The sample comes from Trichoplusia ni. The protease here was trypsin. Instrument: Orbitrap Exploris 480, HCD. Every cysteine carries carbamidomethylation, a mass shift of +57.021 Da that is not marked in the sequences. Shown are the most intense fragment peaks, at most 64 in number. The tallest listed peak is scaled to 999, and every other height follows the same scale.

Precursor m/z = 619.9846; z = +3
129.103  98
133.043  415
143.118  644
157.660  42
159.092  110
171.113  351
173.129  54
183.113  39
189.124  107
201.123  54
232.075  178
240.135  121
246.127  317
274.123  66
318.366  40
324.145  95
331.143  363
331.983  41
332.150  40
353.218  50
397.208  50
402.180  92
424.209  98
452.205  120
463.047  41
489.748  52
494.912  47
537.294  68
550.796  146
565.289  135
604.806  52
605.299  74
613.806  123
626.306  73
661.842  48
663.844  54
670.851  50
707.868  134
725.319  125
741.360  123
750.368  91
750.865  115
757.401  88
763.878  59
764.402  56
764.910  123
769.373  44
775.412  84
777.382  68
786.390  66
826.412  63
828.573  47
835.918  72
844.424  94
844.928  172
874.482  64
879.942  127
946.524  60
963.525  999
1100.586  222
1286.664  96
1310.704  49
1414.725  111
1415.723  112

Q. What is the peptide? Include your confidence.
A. VACIGAWHPSRVSFTVA
How sure: high, 99%

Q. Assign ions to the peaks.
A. 189.124: y2 | 963.525: y9 | 1100.586: y10 | 550.796: y10^2 | 1286.664: y11 | 1414.725: y13 | 707.868: y13^2 | 764.402: y14^2 | 844.424: y15^2 | 879.942: y16^2 | 171.113: b2 | 331.143: b3 | 835.918: y15-17^2 | 826.412: b15-18^2 | 143.118: a2 | 173.129: TV-28 internal | 183.113: TV-18 internal | 201.123: TV internal | 232.075: AC internal | 246.127: CI-28 internal | 274.123: CI internal | 324.145: WH internal | 402.180: ACIG internal | 452.205: GAWH internal | 133.043: C(cam) immonium | 159.092: W immonium | 844.928: y15^2 13C | 1415.723: y13 13C

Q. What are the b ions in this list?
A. b2 and b3.

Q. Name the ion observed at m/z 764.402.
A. Peak at m/z 764.402, assigned y14^2: the last 14 residues (IGAWHPSRVSFTVA), charge 2+.

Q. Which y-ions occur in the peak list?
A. y2, y9, y10, y11, y13, y14, y15 and y16.

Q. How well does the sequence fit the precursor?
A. The calculated m/z is 619.9858, so the error is -1.9 ppm.